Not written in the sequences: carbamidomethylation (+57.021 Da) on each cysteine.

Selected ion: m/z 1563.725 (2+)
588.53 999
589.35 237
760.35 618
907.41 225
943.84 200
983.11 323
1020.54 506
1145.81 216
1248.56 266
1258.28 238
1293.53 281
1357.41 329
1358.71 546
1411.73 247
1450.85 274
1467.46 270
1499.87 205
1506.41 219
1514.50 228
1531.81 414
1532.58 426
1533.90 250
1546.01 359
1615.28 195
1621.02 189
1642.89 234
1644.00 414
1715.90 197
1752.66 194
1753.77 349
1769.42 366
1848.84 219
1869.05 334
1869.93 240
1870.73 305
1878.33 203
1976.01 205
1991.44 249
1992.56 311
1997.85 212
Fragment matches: 588.53 y(6), 589.35 y(6) isotope, 760.35 y(8), 907.41 y(9), 983.11 b(8), 1020.54 y(10), 1145.81 y(20)^2, 1248.56 y(12), 1258.28 b(10), 1357.41 b(11), 1411.73 y(13), 1450.85 y(25)^2, 1467.46 b(12)-18, 1715.90 b(14), 1752.66 y(16)-17, 1769.42 y(16), 1869.05 y(17), 1869.93 y(17) isotope
Candidates, best first:
  ILM(+15.99)EM(+15.99)GEFFQVQDDYLDLFGDPSVTGK: 90%
Elemental formula: C140H208N30O47S2 | Calculated monoisotopic mass: 3125.4250 Da | Share of listed intensity explained: 49% | Source protein: Farnesyl pyrophosphate synthase (Fdps, Q920E5) | Protein positions: 231-257 | Stretches of unproven order: M3-E7, F9-Q10, Q12-D14, L16-D17, G20-D21, P22-K27

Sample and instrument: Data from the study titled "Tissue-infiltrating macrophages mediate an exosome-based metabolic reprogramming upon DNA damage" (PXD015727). The sample was obtained from Mus musculus. Sample details: run type: fraction series; material: bone marrow-derived macrophage conditioned medium; medium: serum-free medium; time: 24 hours culture; extract: SDS-PAGE gel slices, in-gel trypsin digest. Digestion enzyme: trypsin. Spectra were acquired on LTQ Orbitrap. Low-resolution MS/MS; allow 0.5 m/z on fragment masses.